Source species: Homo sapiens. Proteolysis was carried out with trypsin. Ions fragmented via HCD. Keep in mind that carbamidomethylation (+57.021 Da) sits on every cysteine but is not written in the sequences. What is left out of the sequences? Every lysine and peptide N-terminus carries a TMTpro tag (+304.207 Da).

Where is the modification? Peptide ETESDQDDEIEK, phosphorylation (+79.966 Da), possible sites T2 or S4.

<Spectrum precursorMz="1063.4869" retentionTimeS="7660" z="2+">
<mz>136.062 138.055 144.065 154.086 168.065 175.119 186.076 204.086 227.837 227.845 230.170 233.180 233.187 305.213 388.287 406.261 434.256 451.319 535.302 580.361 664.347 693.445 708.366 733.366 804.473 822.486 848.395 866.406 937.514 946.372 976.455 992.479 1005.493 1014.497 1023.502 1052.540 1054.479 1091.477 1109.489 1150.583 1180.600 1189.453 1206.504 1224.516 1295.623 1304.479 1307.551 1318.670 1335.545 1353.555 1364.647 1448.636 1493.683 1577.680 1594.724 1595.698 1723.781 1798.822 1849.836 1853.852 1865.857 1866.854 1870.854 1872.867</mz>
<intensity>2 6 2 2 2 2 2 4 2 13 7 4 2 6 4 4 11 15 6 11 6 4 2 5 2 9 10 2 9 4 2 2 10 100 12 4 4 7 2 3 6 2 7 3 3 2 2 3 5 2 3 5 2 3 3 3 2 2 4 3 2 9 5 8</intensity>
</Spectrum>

Compatible with b2+ at 535.302 and b3+ at 664.347: S4. Not compatible: T2. The position is S4, as in ETES[Phospho]DQDDEIEK.

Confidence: high, 99%
What each peak is: 1014.497 precursor-H3PO4++ | 451.319 y1+ | 434.256 b1+ | 580.361 y2+ | 848.395 b5-H3PO4+ | 937.514 y5+ | 822.486 y4+ | 1206.504 b8-H3PO4+ | 1091.477 b7-H3PO4+ | 1180.600 y7+ | 535.302 b2+ | 305.213 cleaved tag | 664.347 b3+ | 733.366 b4-H3PO4+ | 1448.636 b10-H3PO4+ | 1335.545 b9-H3PO4+ | 1054.479 precursor-H2O++ | 693.445 y3+ | 1052.540 y6+ | 946.372 b5+ | 406.261 a1+ | 1295.623 y8+ | 1577.680 b11-H3PO4+ | 1364.647 y9-H3PO4+ | 1594.724 y11-H3PO4+ | 1304.479 b8+ | 976.455 b6-H3PO4+ | 1189.453 b7+ | 1493.683 y10-H3PO4+ | 804.473 y4-H2O+